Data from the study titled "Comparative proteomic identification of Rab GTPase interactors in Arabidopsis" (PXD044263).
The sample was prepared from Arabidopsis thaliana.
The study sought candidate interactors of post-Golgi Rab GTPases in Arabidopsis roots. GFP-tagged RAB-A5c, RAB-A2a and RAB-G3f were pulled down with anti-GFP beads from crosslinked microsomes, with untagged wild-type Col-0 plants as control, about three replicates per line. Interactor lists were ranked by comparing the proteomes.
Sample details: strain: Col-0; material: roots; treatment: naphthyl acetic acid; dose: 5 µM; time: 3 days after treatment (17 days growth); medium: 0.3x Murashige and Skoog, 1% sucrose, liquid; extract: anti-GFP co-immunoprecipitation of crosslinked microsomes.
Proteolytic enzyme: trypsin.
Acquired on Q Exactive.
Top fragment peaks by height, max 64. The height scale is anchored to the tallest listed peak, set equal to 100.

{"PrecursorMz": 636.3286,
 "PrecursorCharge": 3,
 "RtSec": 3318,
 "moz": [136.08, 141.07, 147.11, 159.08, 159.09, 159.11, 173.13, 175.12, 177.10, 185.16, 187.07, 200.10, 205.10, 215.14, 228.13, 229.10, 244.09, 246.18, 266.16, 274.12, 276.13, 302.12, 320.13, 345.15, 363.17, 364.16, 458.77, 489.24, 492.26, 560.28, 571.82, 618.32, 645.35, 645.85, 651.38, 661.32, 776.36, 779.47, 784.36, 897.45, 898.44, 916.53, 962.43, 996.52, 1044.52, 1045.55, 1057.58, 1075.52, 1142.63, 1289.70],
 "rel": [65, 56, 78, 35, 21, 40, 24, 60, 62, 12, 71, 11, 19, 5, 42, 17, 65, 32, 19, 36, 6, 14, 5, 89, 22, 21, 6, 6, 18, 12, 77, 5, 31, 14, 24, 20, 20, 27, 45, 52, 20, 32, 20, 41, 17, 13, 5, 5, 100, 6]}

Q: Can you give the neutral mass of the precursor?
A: Multiplying (m/z − 1.00728) by 3 gives a neutral mass of 1905.964 Da.

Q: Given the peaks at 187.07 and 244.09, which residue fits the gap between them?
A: Between the peaks lies a gap of 57.02, matching glycine (G), for which the residue mass is 57.02.

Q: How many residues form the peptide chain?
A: Residue count: 17.

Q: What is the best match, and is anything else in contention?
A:
1. ADGFAGVFPEHKYEIVK	0.99

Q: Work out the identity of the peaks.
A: {"136.08": "immonium Y", "147.11": "y1", "159.08": "a2", "177.10": "GF-CO internal", "187.07": "b2", "205.10": "GF internal", "228.13": "AGV internal", "244.09": "b3", "246.18": "y2", "266.16": "HK internal", "276.13": "GFA internal", "320.13": "DGF internal", "364.16": "PEH internal", "458.77": "y7 2+", "492.26": "PEHK internal", "571.82": "y9 2+", "645.35": "y10 2+", "651.38": "y5", "779.47": "y6", "784.36": "PEHKYE internal", "916.53": "y7", "1045.55": "y8", "1142.63": "y9", "1289.70": "y10"}

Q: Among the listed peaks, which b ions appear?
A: b2 and b3.

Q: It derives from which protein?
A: ATPase 2, plasma membrane-type (AHA2, P19456), residues 558 to 574 (shared; other genes: 25).

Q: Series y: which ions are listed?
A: y1, y2, y5, y6, y7, y8, y9 and y10.

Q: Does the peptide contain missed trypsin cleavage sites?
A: 1 skipped, after K12.